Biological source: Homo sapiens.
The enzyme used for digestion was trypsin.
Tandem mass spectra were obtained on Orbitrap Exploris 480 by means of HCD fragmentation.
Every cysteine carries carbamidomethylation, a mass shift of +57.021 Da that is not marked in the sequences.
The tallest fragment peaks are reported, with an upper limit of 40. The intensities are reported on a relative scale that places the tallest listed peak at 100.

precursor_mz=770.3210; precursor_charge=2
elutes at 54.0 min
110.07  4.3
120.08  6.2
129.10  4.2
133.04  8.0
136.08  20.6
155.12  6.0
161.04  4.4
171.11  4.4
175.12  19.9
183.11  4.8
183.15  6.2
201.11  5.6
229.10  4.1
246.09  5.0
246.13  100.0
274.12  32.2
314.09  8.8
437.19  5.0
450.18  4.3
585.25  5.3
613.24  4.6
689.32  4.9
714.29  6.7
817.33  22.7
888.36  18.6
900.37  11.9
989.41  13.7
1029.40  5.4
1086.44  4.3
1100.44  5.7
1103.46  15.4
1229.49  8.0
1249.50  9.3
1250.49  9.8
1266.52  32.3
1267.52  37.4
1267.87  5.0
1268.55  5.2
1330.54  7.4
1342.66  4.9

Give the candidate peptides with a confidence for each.
CIYNTAGFYCDR
How sure: 99%
Runners-up: none found

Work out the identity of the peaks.
175.12 = y1, 450.18 = y3, 613.24 = y4, 817.33 = y6, 888.36 = y7, 989.41 = y8, 1103.46 = y9, 1266.52 = y10, 274.12 = b2, 437.19 = b3, 1250.49 = b10, 1086.44 = y9-NH3, 1249.50 = y10-NH3, 133.04 = a1, 246.13 = a2, 120.08 = imm F, 136.08 = imm Y, 1267.52 = y10 13C

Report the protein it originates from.
Laminin subunit gamma-1 (LAMC1, P11047), residues 852 to 863.

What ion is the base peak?
It is a2 at m/z 246.13: the first 2 residues (CI), charge 1+, minus CO.

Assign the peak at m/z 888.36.
mz=888.36; ion=y7; description=the last 7 residues (AGFYCDR), charge 1+